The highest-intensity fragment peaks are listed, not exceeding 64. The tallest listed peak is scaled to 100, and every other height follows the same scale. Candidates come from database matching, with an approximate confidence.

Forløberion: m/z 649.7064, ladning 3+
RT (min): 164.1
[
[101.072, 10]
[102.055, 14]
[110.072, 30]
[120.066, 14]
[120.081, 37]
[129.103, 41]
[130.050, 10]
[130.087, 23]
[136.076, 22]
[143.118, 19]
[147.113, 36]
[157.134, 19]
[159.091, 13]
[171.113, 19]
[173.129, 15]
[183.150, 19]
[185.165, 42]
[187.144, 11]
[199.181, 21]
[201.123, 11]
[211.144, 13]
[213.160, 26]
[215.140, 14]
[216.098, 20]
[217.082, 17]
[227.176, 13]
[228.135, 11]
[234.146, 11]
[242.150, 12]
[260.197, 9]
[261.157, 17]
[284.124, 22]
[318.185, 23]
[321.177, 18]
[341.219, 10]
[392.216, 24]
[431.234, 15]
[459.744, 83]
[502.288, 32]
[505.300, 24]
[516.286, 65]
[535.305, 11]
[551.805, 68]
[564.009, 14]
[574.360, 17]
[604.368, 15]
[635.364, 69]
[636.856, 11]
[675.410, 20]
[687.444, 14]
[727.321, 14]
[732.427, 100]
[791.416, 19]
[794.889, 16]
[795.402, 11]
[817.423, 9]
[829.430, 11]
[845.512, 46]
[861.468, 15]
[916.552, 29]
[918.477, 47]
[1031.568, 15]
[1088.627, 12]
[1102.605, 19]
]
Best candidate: HRILDPEGLALGAVIASSK
Assignment confidence: 99%
Monoisotopic mass: 1946.0949 Da | Mass error: +1.3 ppm | Backbone bonds with an ion: 12 of 18 | Organism: Homo sapiens | Precursor neutral mass: 1946.097 Da | Order not shown by the fragments: H1-D5, P6-E7, L11-G12
Annotation: b8++ 459.744 | b5+ 635.364 | b10++ 551.805 | b9++ 516.286 | b8+ 918.477 | y9+ 845.512 | internal VI-CO 185.165 | y1-H2O+ 129.103 | y1+ 147.113 | Imm-H 110.072 | y10+ 916.552 | internal VI 213.160 | y4+ 392.216 | y5+ 505.300 | y1-NH3+ 130.087 | b5++ 318.185 | internal PEG 284.124 | internal IL-CO 199.181 | y7+ 675.410 | b10+ 1102.605 | internal GL-CO 143.118 | internal GL 171.113 | y3+ 321.177 | b7+ 861.468 | b7++ 431.234 | y6+ 604.368 | b9+ 1031.568 | Imm-E 102.055 | internal IL 227.176 | internal GLA 242.150 | b12++ 636.856 | internal GAV 228.135 | y2+ 234.146 | internal LGAV 341.219

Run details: Sample origin: Homo sapiens. The sample: method: Q Exactive, LC-MS/MS. Proteolysis: trypsin. The data were collected using HCD fragmentation.